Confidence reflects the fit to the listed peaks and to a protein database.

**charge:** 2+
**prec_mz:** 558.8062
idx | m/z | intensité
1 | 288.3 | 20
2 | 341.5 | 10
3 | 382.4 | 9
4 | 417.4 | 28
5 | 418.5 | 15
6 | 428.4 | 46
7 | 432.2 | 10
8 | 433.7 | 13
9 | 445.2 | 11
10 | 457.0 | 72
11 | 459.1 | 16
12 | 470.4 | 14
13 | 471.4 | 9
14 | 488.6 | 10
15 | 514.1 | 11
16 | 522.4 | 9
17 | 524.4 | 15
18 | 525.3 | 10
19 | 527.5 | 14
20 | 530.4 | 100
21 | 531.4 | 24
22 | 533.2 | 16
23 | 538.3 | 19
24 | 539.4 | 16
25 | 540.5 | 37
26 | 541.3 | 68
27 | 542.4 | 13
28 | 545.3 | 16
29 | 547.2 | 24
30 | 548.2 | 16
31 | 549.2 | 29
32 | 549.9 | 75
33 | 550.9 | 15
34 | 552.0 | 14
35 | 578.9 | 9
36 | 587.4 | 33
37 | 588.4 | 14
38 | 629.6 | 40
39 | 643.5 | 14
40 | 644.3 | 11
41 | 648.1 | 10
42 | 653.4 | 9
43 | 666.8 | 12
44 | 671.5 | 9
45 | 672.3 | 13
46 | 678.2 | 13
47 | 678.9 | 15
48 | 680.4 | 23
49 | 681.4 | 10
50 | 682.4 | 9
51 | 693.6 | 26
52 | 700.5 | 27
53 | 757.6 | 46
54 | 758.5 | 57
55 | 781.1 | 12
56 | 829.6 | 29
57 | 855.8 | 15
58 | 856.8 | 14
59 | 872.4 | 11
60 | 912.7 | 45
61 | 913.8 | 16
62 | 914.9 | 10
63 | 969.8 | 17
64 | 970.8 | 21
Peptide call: FGGPEVLELR
Estimated probability: 0.99
Formula: C51H81N13O15
Precursor error: +0.3 ppm
Share of listed intensity explained: 48%
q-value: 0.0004
Measured neutral mass: 1115.598 Da
Order not fixed by the main ion series: L9-R10
Peak labels: y2 (288.3) | y3 (417.4) | y7++ (428.4) | y8++ (457.0) | b5-H2O (470.4) | b5 (488.6) | y4 (530.4) | y4 isotope (531.4) | prec-H2O++ (549.9) | b6 (587.4) | b6 isotope (588.4) | y5 (629.6) | b7 (700.5) | y6 (758.5) | b8 (829.6) | y7 (855.8) | y8 (912.7) | y8 isotope (913.8) | y9 (969.8)

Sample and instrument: Sample species: Selaginella moellendorffii. Sample details: run type: fraction series; material: green tissue; extract: native protein extract, size exclusion chromatography; fraction: SEC fraction 33. Enzyme used for proteolysis: trypsin. Instrument = Orbitrap Fusion Lumos. Expect fragment mass errors of up to 0.5 m/z.